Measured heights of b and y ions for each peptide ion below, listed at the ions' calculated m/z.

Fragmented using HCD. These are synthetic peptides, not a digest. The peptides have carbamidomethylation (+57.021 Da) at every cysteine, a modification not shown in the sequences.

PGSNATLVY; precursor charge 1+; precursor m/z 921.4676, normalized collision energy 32
155.081|842[b(2)] 242.114|2632[b(3)] 356.156|5791[b(4)] 427.194|10000[b(5)] 528.241|5054[b(6)]
641.325|6841[b(7)] 740.394|4421[b(8)]

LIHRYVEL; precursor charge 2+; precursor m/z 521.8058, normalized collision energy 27
132.102|1700[y(1)] 227.175|1400[b(2)] 261.145|500[y(2)] 342.203|700[b(5)++] 364.234|900[b(3)]
391.737|1899[b(6)++] 408.722|10000[y(6)++] 456.259|6899[b(7)++] 465.264|3899[y(7)++] 520.335|300[b(4)]
679.377|1700[y(5)] 683.399|700[b(5)] 782.467|3000[b(6)] 816.436|8398[y(6)] 911.510|1899[b(7)]
929.520|1100[y(7)]

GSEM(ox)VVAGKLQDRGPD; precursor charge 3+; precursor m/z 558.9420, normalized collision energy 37
134.045|600[y(1)] 145.061|1400[b(2)] 231.098|1300[y(2)] 274.103|1700[b(3)] 288.119|700[y(3)]
400.698|400[y(7)++] 421.139|1000[b(4)] 444.220|3301[y(4)] 464.746|2100[y(8)++] 493.257|5601[y(9)++]
528.775|9800[y(10)++] 558.790|500[b(11)++] 559.247|4099[y(5)] 578.309|7700[y(11)++] 627.844|3999[y(12)++]
687.306|7798[y(6)] 701.361|1300[y(13)++] 800.390|10000[y(7)] 928.485|900[y(8)] 985.506|4299[y(9)]
1056.543|4600[y(10)] 1155.612|1500[y(11)]

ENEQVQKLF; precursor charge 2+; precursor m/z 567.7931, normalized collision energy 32
166.086|10000[y(1)] 244.093|5298[b(2)] 279.170|3000[y(2)] 373.135|2200[b(3)] 407.265|8398[y(3)]
501.194|2900[b(4)] 535.324|3999[y(4)] 600.262|2900[b(5)] 634.392|3799[y(5)] 728.321|2100[b(6)]
762.451|2000[y(6)] 856.416|1000[b(7)] 891.493|2200[y(7)] 969.500|1500[b(8)]

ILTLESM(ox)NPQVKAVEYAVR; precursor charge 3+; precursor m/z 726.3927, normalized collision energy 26
227.175|2856[b(2)] 328.223|1428[b(3)] 468.269|476[y(8)++] 630.359|1428[y(11)++] 637.330|952[y(5)]
687.380|952[y(12)++] 760.898|952[y(13)++] 804.417|4285[b(7)] 807.436|476[y(7)] 868.935|6191[y(15)++]
925.477|3096[y(16)++] 976.001|10000[y(17)++] 1032.543|714[y(18)++]

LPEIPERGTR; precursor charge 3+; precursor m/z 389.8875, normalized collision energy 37
175.119|2500[y(1)] 211.144|400[b(2)] 245.148|2100[y(4)++] 276.167|300[y(2)] 309.670|300[y(5)++]
333.188|1600[y(3)] 340.187|1100[b(3)] 358.196|9199[y(6)++] 414.738|10000[y(7)++] 479.259|9102[y(8)++]
489.289|400[y(4)] 497.272|200[b(9)++] 527.786|4199[y(9)++] 618.332|200[y(5)] 715.385|2200[y(6)]
828.469|100[y(7)] 957.511|100[y(8)]

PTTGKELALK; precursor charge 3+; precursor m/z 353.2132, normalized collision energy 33
147.113|10000[y(1)] 199.108|1700[b(2)] 260.197|4900[y(2)] 307.661|400[b(6)++] 331.234|4500[y(3)]
351.231|200[y(6)++] 357.177|1100[b(4)] 364.203|300[b(7)++] 379.742|1300[y(7)++] 430.266|1200[y(8)++]
444.318|2400[y(4)] 480.790|300[y(9)++] 485.272|1000[b(5)] 573.361|2700[y(5)] 614.314|500[b(6)]
727.398|400[b(7)] 758.477|3000[y(7)] 798.436|300[b(8)] 859.525|600[y(8)]

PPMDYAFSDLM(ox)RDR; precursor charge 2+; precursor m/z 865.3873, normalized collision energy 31
175.119|10000[y(1)] 441.180|6362[b(4)] 645.301|7271[y(10)++] 706.366|2727[y(5)] 768.334|909[y(12)++]
778.331|1818[b(13)++] 816.861|4546[y(13)++] 1024.408|5454[b(9)] 1555.656|1818[b(13)]

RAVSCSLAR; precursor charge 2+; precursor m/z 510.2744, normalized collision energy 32
175.119|10000[y(1)] 228.146|400[b(2)] 246.156|500[y(2)] 287.642|200[b(5)++] 327.214|600[b(3)]
331.158|400[b(6)++] 359.240|200[y(3)] 387.700|300[b(7)++] 414.246|300[b(4)] 423.219|200[b(8)++]
446.272|500[y(4)] 574.277|700[b(5)] 606.303|700[y(5)] 661.309|3301[b(6)] 693.335|1899[y(6)]
774.393|3799[b(7)] 792.403|2700[y(7)] 845.430|4900[b(8)] 863.440|5200[y(8)]

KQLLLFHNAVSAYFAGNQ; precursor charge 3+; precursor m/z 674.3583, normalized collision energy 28
147.076|10000[y(1)] 261.119|2500[y(2)] 318.141|1100[y(3)] 389.178|900[y(4)] 497.795|700[b(8)++]
533.314|1000[b(9)++] 536.246|400[y(5)] 582.848|1100[b(10)++] 626.364|800[b(11)++] 661.883|4900[b(12)++]
743.414|9199[b(13)++] 816.948|7202[b(14)++] 852.467|4199[b(15)++] 880.978|3301[b(16)++] 937.999|1700[b(17)++]

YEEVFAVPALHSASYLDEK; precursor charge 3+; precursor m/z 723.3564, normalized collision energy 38
147.113|1587[y(1)] 276.155|2539[y(2)] 293.113|10000[b(2)] 391.182|1746[y(3)] 422.156|4285[b(3)]
504.266|952[y(4)] 521.224|317[b(4)] 525.249|1270[y(9)++] 581.791|317[y(10)++] 665.836|2698[y(12)++]
667.330|635[y(5)] 715.370|317[y(13)++] 754.362|1428[y(6)] 825.399|1428[y(7)] 912.431|3174[y(8)]
1049.490|2380[y(9)] 1162.574|635[y(10)] 1233.611|476[y(11)] 1330.664|2539[y(12)]

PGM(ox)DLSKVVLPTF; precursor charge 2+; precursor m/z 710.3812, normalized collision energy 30
155.081|400[b(2)] 166.086|1300[y(1)] 267.134|1801[y(2)] 302.117|600[b(3)] 364.187|10000[y(3)]
417.144|900[b(4)] 422.715|300[b(8)++] 472.250|400[b(9)++] 477.271|1400[y(4)] 528.792|300[b(10)++]
530.228|700[b(5)] 577.318|400[b(11)++] 617.260|400[b(6)] 627.842|500[b(12)++] 745.355|800[b(7)]
844.423|900[b(8)] 890.535|300[y(8)] 943.492|1801[b(9)] 1003.619|200[y(9)] 1056.576|4299[b(10)]
1322.702|200[y(12)]